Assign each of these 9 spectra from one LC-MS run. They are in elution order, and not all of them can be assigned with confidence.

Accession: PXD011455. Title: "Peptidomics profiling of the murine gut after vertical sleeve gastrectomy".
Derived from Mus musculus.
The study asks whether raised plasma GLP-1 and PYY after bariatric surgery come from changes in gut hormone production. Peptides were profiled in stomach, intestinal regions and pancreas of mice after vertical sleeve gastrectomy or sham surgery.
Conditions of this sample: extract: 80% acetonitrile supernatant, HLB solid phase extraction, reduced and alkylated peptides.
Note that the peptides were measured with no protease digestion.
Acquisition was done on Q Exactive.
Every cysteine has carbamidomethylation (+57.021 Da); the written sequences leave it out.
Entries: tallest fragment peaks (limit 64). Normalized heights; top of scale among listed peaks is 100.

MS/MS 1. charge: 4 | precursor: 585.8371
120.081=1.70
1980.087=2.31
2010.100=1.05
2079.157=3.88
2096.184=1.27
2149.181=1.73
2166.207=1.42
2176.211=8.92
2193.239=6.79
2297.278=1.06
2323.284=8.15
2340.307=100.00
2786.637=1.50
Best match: FPVGRVHRLLRKGNYSERVG (confidence 60%)
Marked peaks:
120.081=1.70 <imm(F)>
1980.087=2.31 <y17-NH3>
2010.100=1.05 <b17>
2079.157=3.88 <y18-NH3>
2096.184=1.27 <y18>
2149.181=1.73 <b18-NH3>
2166.207=1.42 <b18>
2176.211=8.92 <y19-NH3>
2193.239=6.79 <y19>
2297.278=1.06 <unassigned>
2323.284=8.15 <unassigned>
2340.307=100.00 <prec>
2786.637=1.50 <unassigned>

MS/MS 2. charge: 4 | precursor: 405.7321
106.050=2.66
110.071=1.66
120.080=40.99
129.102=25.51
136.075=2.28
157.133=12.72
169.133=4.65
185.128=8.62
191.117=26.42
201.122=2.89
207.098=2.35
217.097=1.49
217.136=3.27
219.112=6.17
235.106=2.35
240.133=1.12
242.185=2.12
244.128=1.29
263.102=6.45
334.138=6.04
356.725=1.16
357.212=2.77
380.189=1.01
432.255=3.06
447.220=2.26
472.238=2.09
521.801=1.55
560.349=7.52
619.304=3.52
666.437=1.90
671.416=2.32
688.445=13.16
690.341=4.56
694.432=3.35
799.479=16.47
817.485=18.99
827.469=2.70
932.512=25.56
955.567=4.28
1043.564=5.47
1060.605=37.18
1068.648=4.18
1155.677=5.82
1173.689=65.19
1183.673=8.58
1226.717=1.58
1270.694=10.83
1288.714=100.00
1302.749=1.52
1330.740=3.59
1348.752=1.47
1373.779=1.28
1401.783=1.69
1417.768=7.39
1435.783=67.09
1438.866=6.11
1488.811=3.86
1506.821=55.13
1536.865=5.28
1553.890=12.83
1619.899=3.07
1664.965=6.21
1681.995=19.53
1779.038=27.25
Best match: LAFDLKDEKKRGLS (confidence 99%)
Modified residues: none; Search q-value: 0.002; Residues whose order the peaks leave open: R11-G12
Marked peaks:
106.050=2.66 <y1>
110.071=1.66 <unassigned>
120.080=40.99 <imm(F)>
129.102=25.51 <unassigned>
136.075=2.28 <unassigned>
157.133=12.72 <a2>
169.133=4.65 <unassigned>
185.128=8.62 <b2>
191.117=26.42 <internal AF-CO>
201.122=2.89 <y2-H2O>
207.098=2.35 <unassigned>
217.097=1.49 <unassigned>
217.136=3.27 <unassigned>
219.112=6.17 <internal AF>
235.106=2.35 <internal FD-CO>
240.133=1.12 <unassigned>
242.185=2.12 <internal LK>
244.128=1.29 <internal KD>
263.102=6.45 <internal FD>
334.138=6.04 <internal AFD>
356.725=1.16 <unassigned>
357.212=2.77 <internal DLK>
380.189=1.01 <unassigned>
432.255=3.06 <y4>
447.220=2.26 <b4>
472.238=2.09 <internal DLKD>
521.801=1.55 <y9-H2O++>
560.349=7.52 <y5>
619.304=3.52 <unassigned>
666.437=1.90 <unassigned>
671.416=2.32 <y6-NH3>
688.445=13.16 <y6>
690.341=4.56 <unassigned>
694.432=3.35 <unassigned>
799.479=16.47 <y7-H2O>
817.485=18.99 <y7>
827.469=2.70 <unassigned>
932.512=25.56 <y8>
955.567=4.28 <unassigned>
1043.564=5.47 <unassigned>
1060.605=37.18 <y9>
1068.648=4.18 <unassigned>
1155.677=5.82 <y10-H2O>
1173.689=65.19 <y10>
1183.673=8.58 <unassigned>
1226.717=1.58 <unassigned>
1270.694=10.83 <y11-H2O>
1288.714=100.00 <y11>
1302.749=1.52 <unassigned>
1330.740=3.59 <unassigned>
1348.752=1.47 <unassigned>
1373.779=1.28 <a12>
1401.783=1.69 <b12>
1417.768=7.39 <y12-H2O>
1435.783=67.09 <y12>
1438.866=6.11 <unassigned>
1488.811=3.86 <y13-H2O>
1506.821=55.13 <y13>
1536.865=5.28 <unassigned>
1553.890=12.83 <unassigned>
1619.899=3.07 <prec>
1664.965=6.21 <unassigned>
1681.995=19.53 <unassigned>
1779.038=27.25 <unassigned>

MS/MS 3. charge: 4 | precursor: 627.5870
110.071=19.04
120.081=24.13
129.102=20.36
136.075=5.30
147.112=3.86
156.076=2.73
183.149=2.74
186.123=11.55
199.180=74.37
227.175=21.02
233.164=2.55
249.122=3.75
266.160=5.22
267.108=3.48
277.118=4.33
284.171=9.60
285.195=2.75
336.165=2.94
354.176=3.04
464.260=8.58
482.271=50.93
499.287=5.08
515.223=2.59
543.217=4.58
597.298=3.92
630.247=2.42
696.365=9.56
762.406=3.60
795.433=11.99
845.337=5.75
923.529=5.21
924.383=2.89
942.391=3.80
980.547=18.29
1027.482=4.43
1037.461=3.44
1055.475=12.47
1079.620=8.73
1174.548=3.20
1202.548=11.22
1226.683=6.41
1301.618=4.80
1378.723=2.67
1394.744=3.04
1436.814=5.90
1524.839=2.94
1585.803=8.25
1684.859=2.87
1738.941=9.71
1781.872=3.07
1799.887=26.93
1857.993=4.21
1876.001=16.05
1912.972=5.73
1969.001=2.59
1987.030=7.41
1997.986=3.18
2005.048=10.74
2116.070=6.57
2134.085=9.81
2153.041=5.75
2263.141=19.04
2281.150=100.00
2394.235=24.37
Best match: IIFEEHSQSPLFVGKVVDPTHK (confidence 99%)
Modified residues: none; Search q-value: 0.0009; Residues whose order the peaks leave open: S7-S9, P10-L11, P19-T20
Marked peaks:
110.071=19.04 <imm(H)>
120.081=24.13 <imm(F)>
129.102=20.36 <y1-H2O>
136.075=5.30 <unassigned>
147.112=3.86 <y1>
156.076=2.73 <unassigned>
183.149=2.74 <unassigned>
186.123=11.55 <internal GK>
199.180=74.37 <a2>
227.175=21.02 <b2>
233.164=2.55 <unassigned>
249.122=3.75 <internal FE-CO>
266.160=5.22 <y2-H2O>
267.108=3.48 <internal EH>
277.118=4.33 <internal FE>
284.171=9.60 <y2>
285.195=2.75 <unassigned>
336.165=2.94 <internal PTH>
354.176=3.04 <unassigned>
464.260=8.58 <y4-H2O>
482.271=50.93 <y4>
499.287=5.08 <unassigned>
515.223=2.59 <unassigned>
543.217=4.58 <internal FEEH>
597.298=3.92 <y5>
630.247=2.42 <unassigned>
696.365=9.56 <y6>
762.406=3.60 <unassigned>
795.433=11.99 <y7>
845.337=5.75 <unassigned>
923.529=5.21 <y8>
924.383=2.89 <unassigned>
942.391=3.80 <unassigned>
980.547=18.29 <y9>
1027.482=4.43 <unassigned>
1037.461=3.44 <unassigned>
1055.475=12.47 <unassigned>
1079.620=8.73 <y10>
1174.548=3.20 <unassigned>
1202.548=11.22 <unassigned>
1226.683=6.41 <y11>
1301.618=4.80 <unassigned>
1378.723=2.67 <unassigned>
1394.744=3.04 <unassigned>
1436.814=5.90 <y13>
1524.839=2.94 <unassigned>
1585.803=8.25 <unassigned>
1684.859=2.87 <unassigned>
1738.941=9.71 <y16>
1781.872=3.07 <unassigned>
1799.887=26.93 <unassigned>
1857.993=4.21 <y17-H2O>
1876.001=16.05 <y17>
1912.972=5.73 <unassigned>
1969.001=2.59 <unassigned>
1987.030=7.41 <y18-H2O>
1997.986=3.18 <unassigned>
2005.048=10.74 <y18>
2116.070=6.57 <y19-H2O>
2134.085=9.81 <y19>
2153.041=5.75 <unassigned>
2263.141=19.04 <y20-H2O>
2281.150=100.00 <y20>
2394.235=24.37 <y21>

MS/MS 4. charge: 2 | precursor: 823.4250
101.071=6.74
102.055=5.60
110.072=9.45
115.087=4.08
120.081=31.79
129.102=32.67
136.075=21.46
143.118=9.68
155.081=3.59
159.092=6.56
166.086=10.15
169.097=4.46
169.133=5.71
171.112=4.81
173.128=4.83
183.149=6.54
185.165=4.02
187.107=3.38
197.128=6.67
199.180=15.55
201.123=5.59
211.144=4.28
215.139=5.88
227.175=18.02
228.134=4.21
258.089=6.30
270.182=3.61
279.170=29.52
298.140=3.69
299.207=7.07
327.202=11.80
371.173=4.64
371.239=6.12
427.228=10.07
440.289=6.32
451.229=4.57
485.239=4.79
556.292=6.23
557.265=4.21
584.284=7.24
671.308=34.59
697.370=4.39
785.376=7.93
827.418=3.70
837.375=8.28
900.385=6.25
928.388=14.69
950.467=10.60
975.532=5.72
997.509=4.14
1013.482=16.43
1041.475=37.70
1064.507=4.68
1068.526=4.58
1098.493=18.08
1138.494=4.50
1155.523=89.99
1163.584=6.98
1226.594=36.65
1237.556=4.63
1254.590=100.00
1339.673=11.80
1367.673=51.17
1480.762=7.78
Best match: ADDRVNPCIGGVILF (confidence 99%)
Modified residues: only the fixed ones; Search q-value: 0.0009; Residues whose order the peaks leave open: A1-V5, P7-C8
Marked peaks:
101.071=6.74 <unassigned>
102.055=5.60 <unassigned>
110.072=9.45 <unassigned>
115.087=4.08 <unassigned>
120.081=31.79 <imm(F)>
129.102=32.67 <unassigned>
136.075=21.46 <unassigned>
143.118=9.68 <internal IG-CO>
155.081=3.59 <unassigned>
159.092=6.56 <unassigned>
166.086=10.15 <y1>
169.097=4.46 <unassigned>
169.133=5.71 <unassigned>
171.112=4.81 <internal IG>
173.128=4.83 <unassigned>
183.149=6.54 <unassigned>
185.165=4.02 <unassigned>
187.107=3.38 <unassigned>
197.128=6.67 <unassigned>
199.180=15.55 <internal IL-CO>
201.123=5.59 <unassigned>
211.144=4.28 <unassigned>
215.139=5.88 <unassigned>
227.175=18.02 <internal IL>
228.134=4.21 <internal IGG>
258.089=6.30 <internal PC>
270.182=3.61 <internal GVI>
279.170=29.52 <y2>
298.140=3.69 <unassigned>
299.207=7.07 <unassigned>
327.202=11.80 <internal IGGV>
371.173=4.64 <internal PCI>
371.239=6.12 <unassigned>
427.228=10.07 <unassigned>
440.289=6.32 <unassigned>
451.229=4.57 <unassigned>
485.239=4.79 <unassigned>
556.292=6.23 <unassigned>
557.265=4.21 <b5>
584.284=7.24 <internal PCIGGV>
671.308=34.59 <b6>
697.370=4.39 <unassigned>
785.376=7.93 <unassigned>
827.418=3.70 <unassigned>
837.375=8.28 <unassigned>
900.385=6.25 <unassigned>
928.388=14.69 <b8>
950.467=10.60 <unassigned>
975.532=5.72 <y9>
997.509=4.14 <unassigned>
1013.482=16.43 <a9>
1041.475=37.70 <b9>
1064.507=4.68 <unassigned>
1068.526=4.58 <unassigned>
1098.493=18.08 <b10>
1138.494=4.50 <b11-NH3>
1155.523=89.99 <b11>
1163.584=6.98 <unassigned>
1226.594=36.65 <a12>
1237.556=4.63 <b12-NH3>
1254.590=100.00 <b12>
1339.673=11.80 <a13>
1367.673=51.17 <b13>
1480.762=7.78 <b14>

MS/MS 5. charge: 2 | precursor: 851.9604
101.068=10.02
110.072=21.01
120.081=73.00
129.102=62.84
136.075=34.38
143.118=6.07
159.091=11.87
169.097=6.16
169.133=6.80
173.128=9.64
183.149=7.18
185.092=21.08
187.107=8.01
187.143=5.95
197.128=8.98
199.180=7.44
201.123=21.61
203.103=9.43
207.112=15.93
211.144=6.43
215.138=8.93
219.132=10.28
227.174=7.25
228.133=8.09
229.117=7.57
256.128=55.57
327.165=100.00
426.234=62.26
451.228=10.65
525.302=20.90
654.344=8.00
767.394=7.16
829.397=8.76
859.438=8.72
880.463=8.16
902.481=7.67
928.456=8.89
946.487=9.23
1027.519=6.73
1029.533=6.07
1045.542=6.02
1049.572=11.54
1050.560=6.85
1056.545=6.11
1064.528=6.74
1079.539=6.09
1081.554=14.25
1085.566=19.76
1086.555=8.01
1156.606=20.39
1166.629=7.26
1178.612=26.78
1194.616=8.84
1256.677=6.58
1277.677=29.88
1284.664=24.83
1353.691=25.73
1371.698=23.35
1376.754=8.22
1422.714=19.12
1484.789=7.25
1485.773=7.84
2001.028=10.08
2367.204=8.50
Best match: [Acetyl]-AAAAVVEFQRAQSLLS (confidence 99%)
Modified residues: acetylation on the N-terminus; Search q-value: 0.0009; Residues whose order the peaks leave open: A1-A2, F8-R10, L15-S16
Marked peaks:
101.068=10.02 <unassigned>
110.072=21.01 <unassigned>
120.081=73.00 <imm(F)>
129.102=62.84 <unassigned>
136.075=34.38 <unassigned>
143.118=6.07 <unassigned>
159.091=11.87 <unassigned>
169.097=6.16 <unassigned>
169.133=6.80 <unassigned>
173.128=9.64 <unassigned>
183.149=7.18 <unassigned>
185.092=21.08 <b2>
187.107=8.01 <unassigned>
187.143=5.95 <unassigned>
197.128=8.98 <unassigned>
199.180=7.44 <internal LL-CO>
201.123=21.61 <y2-H2O>
203.103=9.43 <unassigned>
207.112=15.93 <unassigned>
211.144=6.43 <unassigned>
215.138=8.93 <unassigned>
219.132=10.28 <y2>
227.174=7.25 <internal LL>
228.133=8.09 <a3>
229.117=7.57 <internal VE>
256.128=55.57 <b3>
327.165=100.00 <b4>
426.234=62.26 <b5>
451.228=10.65 <unassigned>
525.302=20.90 <b6>
654.344=8.00 <b7>
767.394=7.16 <unassigned>
829.397=8.76 <unassigned>
859.438=8.72 <unassigned>
880.463=8.16 <unassigned>
902.481=7.67 <unassigned>
928.456=8.89 <unassigned>
946.487=9.23 <unassigned>
1027.519=6.73 <unassigned>
1029.533=6.07 <unassigned>
1045.542=6.02 <unassigned>
1049.572=11.54 <y9>
1050.560=6.85 <unassigned>
1056.545=6.11 <unassigned>
1064.528=6.74 <unassigned>
1079.539=6.09 <unassigned>
1081.554=14.25 <unassigned>
1085.566=19.76 <b10>
1086.555=8.01 <unassigned>
1156.606=20.39 <b11>
1166.629=7.26 <unassigned>
1178.612=26.78 <y10>
1194.616=8.84 <unassigned>
1256.677=6.58 <a12>
1277.677=29.88 <y11>
1284.664=24.83 <b12>
1353.691=25.73 <b13-H2O>
1371.698=23.35 <b13>
1376.754=8.22 <y12>
1422.714=19.12 <unassigned>
1484.789=7.25 <b14>
1485.773=7.84 <unassigned>
2001.028=10.08 <unassigned>
2367.204=8.50 <unassigned>

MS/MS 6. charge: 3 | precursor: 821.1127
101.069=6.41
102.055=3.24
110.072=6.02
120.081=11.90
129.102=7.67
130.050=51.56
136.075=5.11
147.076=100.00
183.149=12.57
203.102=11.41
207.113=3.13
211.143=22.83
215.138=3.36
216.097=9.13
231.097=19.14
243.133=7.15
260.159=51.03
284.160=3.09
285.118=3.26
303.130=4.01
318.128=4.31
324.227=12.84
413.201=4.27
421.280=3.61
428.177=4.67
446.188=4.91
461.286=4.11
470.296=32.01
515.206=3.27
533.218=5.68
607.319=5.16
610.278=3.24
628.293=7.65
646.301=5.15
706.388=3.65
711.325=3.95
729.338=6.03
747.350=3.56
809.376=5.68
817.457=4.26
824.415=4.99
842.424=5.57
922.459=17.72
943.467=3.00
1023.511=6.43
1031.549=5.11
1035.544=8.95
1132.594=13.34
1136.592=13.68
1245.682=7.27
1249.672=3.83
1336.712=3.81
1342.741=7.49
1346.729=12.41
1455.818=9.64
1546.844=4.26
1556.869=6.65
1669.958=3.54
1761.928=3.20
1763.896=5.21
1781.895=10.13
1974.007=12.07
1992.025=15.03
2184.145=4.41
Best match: TESQSLTLTDVENLHLPLPLLQ (confidence 90%)
Modified residues: none; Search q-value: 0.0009; Residues whose order the peaks leave open: T1-E2, L8-L16, P17-L18, P19-L20
Marked peaks:
101.069=6.41 <unassigned>
102.055=3.24 <imm(E)>
110.072=6.02 <imm(H)>
120.081=11.90 <unassigned>
129.102=7.67 <unassigned>
130.050=51.56 <y1-NH3>
136.075=5.11 <unassigned>
147.076=100.00 <y1>
183.149=12.57 <internal LP-CO>
203.102=11.41 <a2>
207.113=3.13 <unassigned>
211.143=22.83 <internal LP>
215.138=3.36 <internal LT>
216.097=9.13 <internal SQ>
231.097=19.14 <b2>
243.133=7.15 <y2-NH3>
260.159=51.03 <y2>
284.160=3.09 <unassigned>
285.118=3.26 <internal SQS-H2O>
303.130=4.01 <internal SQS>
318.128=4.31 <b3>
324.227=12.84 <internal LPL>
413.201=4.27 <unassigned>
421.280=3.61 <internal LPLP>
428.177=4.67 <b4-H2O>
446.188=4.91 <b4>
461.286=4.11 <internal LHLP>
470.296=32.01 <y4>
515.206=3.27 <b5-H2O>
533.218=5.68 <b5>
607.319=5.16 <unassigned>
610.278=3.24 <unassigned>
628.293=7.65 <b6-H2O>
646.301=5.15 <b6>
706.388=3.65 <unassigned>
711.325=3.95 <unassigned>
729.338=6.03 <b7-H2O>
747.350=3.56 <b7>
809.376=5.68 <unassigned>
817.457=4.26 <unassigned>
824.415=4.99 <unassigned>
842.424=5.57 <b8-H2O>
922.459=17.72 <unassigned>
943.467=3.00 <b9-H2O>
1023.511=6.43 <unassigned>
1031.549=5.11 <unassigned>
1035.544=8.95 <unassigned>
1132.594=13.34 <unassigned>
1136.592=13.68 <unassigned>
1245.682=7.27 <unassigned>
1249.672=3.83 <unassigned>
1336.712=3.81 <unassigned>
1342.741=7.49 <unassigned>
1346.729=12.41 <unassigned>
1455.818=9.64 <unassigned>
1546.844=4.26 <unassigned>
1556.869=6.65 <unassigned>
1669.958=3.54 <unassigned>
1761.928=3.20 <unassigned>
1763.896=5.21 <b16-H2O>
1781.895=10.13 <b16>
1974.007=12.07 <b18-H2O>
1992.025=15.03 <b18>
2184.145=4.41 <b20-H2O>

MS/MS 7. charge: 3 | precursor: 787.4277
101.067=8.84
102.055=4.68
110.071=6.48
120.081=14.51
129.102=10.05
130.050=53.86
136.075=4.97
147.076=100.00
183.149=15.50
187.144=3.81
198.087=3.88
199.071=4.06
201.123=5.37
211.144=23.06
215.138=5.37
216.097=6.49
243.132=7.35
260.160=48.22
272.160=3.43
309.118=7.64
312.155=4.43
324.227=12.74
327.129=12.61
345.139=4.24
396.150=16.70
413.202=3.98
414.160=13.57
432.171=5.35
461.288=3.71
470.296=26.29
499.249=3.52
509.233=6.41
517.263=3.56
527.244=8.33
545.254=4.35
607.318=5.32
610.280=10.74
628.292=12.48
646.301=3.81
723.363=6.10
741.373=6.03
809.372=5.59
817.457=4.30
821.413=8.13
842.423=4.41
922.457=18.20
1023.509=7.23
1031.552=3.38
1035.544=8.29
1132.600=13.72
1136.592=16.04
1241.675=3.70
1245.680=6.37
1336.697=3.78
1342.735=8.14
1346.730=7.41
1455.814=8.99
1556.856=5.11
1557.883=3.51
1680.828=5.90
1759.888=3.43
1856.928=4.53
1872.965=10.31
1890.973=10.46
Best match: ESQSLTLTDVENLHLPLPLLQ (confidence 90%)
Modified residues: none; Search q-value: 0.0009; Residues whose order the peaks leave open: E1-Q3, L7-L15, P16-L17, P18-L19
Marked peaks:
101.067=8.84 <unassigned>
102.055=4.68 <a1>
110.071=6.48 <imm(H)>
120.081=14.51 <unassigned>
129.102=10.05 <unassigned>
130.050=53.86 <y1-NH3>
136.075=4.97 <unassigned>
147.076=100.00 <y1>
183.149=15.50 <internal LP-CO>
187.144=3.81 <internal LT-CO>
198.087=3.88 <internal SQ-H2O>
199.071=4.06 <b2-H2O>
201.123=5.37 <internal SL>
211.144=23.06 <internal LP>
215.138=5.37 <internal LT>
216.097=6.49 <internal SQ>
243.132=7.35 <y2-NH3>
260.160=48.22 <y2>
272.160=3.43 <unassigned>
309.118=7.64 <unassigned>
312.155=4.43 <unassigned>
324.227=12.74 <internal LPL>
327.129=12.61 <b3-H2O>
345.139=4.24 <b3>
396.150=16.70 <unassigned>
413.202=3.98 <unassigned>
414.160=13.57 <b4-H2O>
432.171=5.35 <b4>
461.288=3.71 <internal LHLP>
470.296=26.29 <y4>
499.249=3.52 <unassigned>
509.233=6.41 <unassigned>
517.263=3.56 <a5>
527.244=8.33 <b5-H2O>
545.254=4.35 <b5>
607.318=5.32 <unassigned>
610.280=10.74 <unassigned>
628.292=12.48 <b6-H2O>
646.301=3.81 <b6>
723.363=6.10 <unassigned>
741.373=6.03 <b7-H2O>
809.372=5.59 <unassigned>
817.457=4.30 <unassigned>
821.413=8.13 <unassigned>
842.423=4.41 <b8-H2O>
922.457=18.20 <unassigned>
1023.509=7.23 <unassigned>
1031.552=3.38 <unassigned>
1035.544=8.29 <unassigned>
1132.600=13.72 <unassigned>
1136.592=16.04 <unassigned>
1241.675=3.70 <unassigned>
1245.680=6.37 <unassigned>
1336.697=3.78 <unassigned>
1342.735=8.14 <unassigned>
1346.730=7.41 <unassigned>
1455.814=8.99 <unassigned>
1556.856=5.11 <unassigned>
1557.883=3.51 <unassigned>
1680.828=5.90 <b15>
1759.888=3.43 <b16-H2O>
1856.928=4.53 <unassigned>
1872.965=10.31 <b17-H2O>
1890.973=10.46 <b17>

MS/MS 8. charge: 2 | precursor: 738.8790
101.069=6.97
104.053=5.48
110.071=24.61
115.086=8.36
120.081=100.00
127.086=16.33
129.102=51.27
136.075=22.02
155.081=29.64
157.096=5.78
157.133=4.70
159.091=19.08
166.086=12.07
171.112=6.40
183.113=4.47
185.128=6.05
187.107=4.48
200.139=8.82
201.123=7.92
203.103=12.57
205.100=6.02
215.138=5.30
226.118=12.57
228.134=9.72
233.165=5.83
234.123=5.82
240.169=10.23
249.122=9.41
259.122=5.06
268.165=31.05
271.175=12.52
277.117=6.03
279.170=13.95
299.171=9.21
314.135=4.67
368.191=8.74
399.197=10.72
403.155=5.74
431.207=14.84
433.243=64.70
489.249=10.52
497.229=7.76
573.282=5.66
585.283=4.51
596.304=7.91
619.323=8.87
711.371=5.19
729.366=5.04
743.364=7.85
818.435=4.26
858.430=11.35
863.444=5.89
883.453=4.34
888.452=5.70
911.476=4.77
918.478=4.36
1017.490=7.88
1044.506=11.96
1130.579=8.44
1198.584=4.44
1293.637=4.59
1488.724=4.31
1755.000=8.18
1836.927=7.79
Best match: AAGVSVEPFWPGLF (confidence 99%)
Modified residues: none; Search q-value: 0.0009; Residues whose order the peaks leave open: A1-V4, S5-E7, P11-G12
Marked peaks:
101.069=6.97 <unassigned>
104.053=5.48 <unassigned>
110.071=24.61 <unassigned>
115.086=8.36 <a2>
120.081=100.00 <imm(F)>
127.086=16.33 <unassigned>
129.102=51.27 <unassigned>
136.075=22.02 <unassigned>
155.081=29.64 <unassigned>
157.096=5.78 <unassigned>
157.133=4.70 <unassigned>
159.091=19.08 <imm(W)>
166.086=12.07 <y1>
171.112=6.40 <unassigned>
183.113=4.47 <unassigned>
185.128=6.05 <unassigned>
187.107=4.48 <unassigned>
200.139=8.82 <unassigned>
201.123=7.92 <unassigned>
203.103=12.57 <unassigned>
205.100=6.02 <unassigned>
215.138=5.30 <unassigned>
226.118=12.57 <unassigned>
228.134=9.72 <internal AGV>
233.165=5.83 <unassigned>
234.123=5.82 <unassigned>
240.169=10.23 <unassigned>
249.122=9.41 <unassigned>
259.122=5.06 <unassigned>
268.165=31.05 <internal PGL>
271.175=12.52 <a4>
277.117=6.03 <unassigned>
279.170=13.95 <y2>
299.171=9.21 <b4>
314.135=4.67 <unassigned>
368.191=8.74 <b5-H2O>
399.197=10.72 <unassigned>
403.155=5.74 <unassigned>
431.207=14.84 <internal PFW>
433.243=64.70 <y4>
489.249=10.52 <unassigned>
497.229=7.76 <unassigned>
573.282=5.66 <unassigned>
585.283=4.51 <internal PFWPG>
596.304=7.91 <b7-H2O>
619.323=8.87 <y5>
711.371=5.19 <b8>
729.366=5.04 <unassigned>
743.364=7.85 <unassigned>
818.435=4.26 <unassigned>
858.430=11.35 <b9>
863.444=5.89 <y7>
883.453=4.34 <unassigned>
888.452=5.70 <unassigned>
911.476=4.77 <unassigned>
918.478=4.36 <unassigned>
1017.490=7.88 <unassigned>
1044.506=11.96 <b10>
1130.579=8.44 <unassigned>
1198.584=4.44 <b12>
1293.637=4.59 <unassigned>
1488.724=4.31 <unassigned>
1755.000=8.18 <unassigned>
1836.927=7.79 <unassigned>

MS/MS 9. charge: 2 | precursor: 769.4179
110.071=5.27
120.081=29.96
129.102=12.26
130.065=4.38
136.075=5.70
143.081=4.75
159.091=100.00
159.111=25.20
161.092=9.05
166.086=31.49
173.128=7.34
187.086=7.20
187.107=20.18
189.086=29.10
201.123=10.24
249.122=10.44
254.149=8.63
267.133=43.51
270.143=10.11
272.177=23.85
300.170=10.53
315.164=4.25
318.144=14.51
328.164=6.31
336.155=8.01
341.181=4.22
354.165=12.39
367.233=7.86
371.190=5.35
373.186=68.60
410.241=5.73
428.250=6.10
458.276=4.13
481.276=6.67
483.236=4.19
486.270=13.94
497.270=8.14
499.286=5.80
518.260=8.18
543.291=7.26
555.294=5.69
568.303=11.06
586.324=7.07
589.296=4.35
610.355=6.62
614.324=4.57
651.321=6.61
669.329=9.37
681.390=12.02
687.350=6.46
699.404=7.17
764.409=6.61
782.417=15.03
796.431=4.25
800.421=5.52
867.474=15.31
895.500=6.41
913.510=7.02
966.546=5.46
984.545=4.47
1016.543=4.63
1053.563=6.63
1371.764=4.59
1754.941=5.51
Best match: SVWIGGSILASLSTF (confidence 99%)
Modified residues: none; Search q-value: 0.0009; Residues whose order the peaks leave open: S1-V2, G6-S7, S11-L12
Marked peaks:
110.071=5.27 <unassigned>
120.081=29.96 <imm(F)>
129.102=12.26 <unassigned>
130.065=4.38 <unassigned>
136.075=5.70 <unassigned>
143.081=4.75 <unassigned>
159.091=100.00 <imm(W)>
159.111=25.20 <a2>
161.092=9.05 <internal ST-CO>
166.086=31.49 <y1>
173.128=7.34 <internal SI-CO>
187.086=7.20 <unassigned>
187.107=20.18 <b2>
189.086=29.10 <internal ST>
201.123=10.24 <internal SI>
249.122=10.44 <y2-H2O>
254.149=8.63 <unassigned>
267.133=43.51 <y2>
270.143=10.11 <unassigned>
272.177=23.85 <internal WI-CO>
300.170=10.53 <internal WI>
315.164=4.25 <internal IGGS>
318.144=14.51 <unassigned>
328.164=6.31 <unassigned>
336.155=8.01 <y3-H2O>
341.181=4.22 <unassigned>
354.165=12.39 <y3>
367.233=7.86 <unassigned>
371.190=5.35 <unassigned>
373.186=68.60 <b3>
410.241=5.73 <unassigned>
428.250=6.10 <unassigned>
458.276=4.13 <a4>
481.276=6.67 <unassigned>
483.236=4.19 <unassigned>
486.270=13.94 <b4>
497.270=8.14 <unassigned>
499.286=5.80 <unassigned>
518.260=8.18 <unassigned>
543.291=7.26 <b5>
555.294=5.69 <unassigned>
568.303=11.06 <unassigned>
586.324=7.07 <unassigned>
589.296=4.35 <unassigned>
610.355=6.62 <unassigned>
614.324=4.57 <unassigned>
651.321=6.61 <unassigned>
669.329=9.37 <b7-H2O>
681.390=12.02 <unassigned>
687.350=6.46 <b7>
699.404=7.17 <unassigned>
764.409=6.61 <unassigned>
782.417=15.03 <b8-H2O>
796.431=4.25 <unassigned>
800.421=5.52 <b8>
867.474=15.31 <unassigned>
895.500=6.41 <b9-H2O>
913.510=7.02 <b9>
966.546=5.46 <b10-H2O>
984.545=4.47 <b10>
1016.543=4.63 <unassigned>
1053.563=6.63 <b11-H2O>
1371.764=4.59 <unassigned>
1754.941=5.51 <unassigned>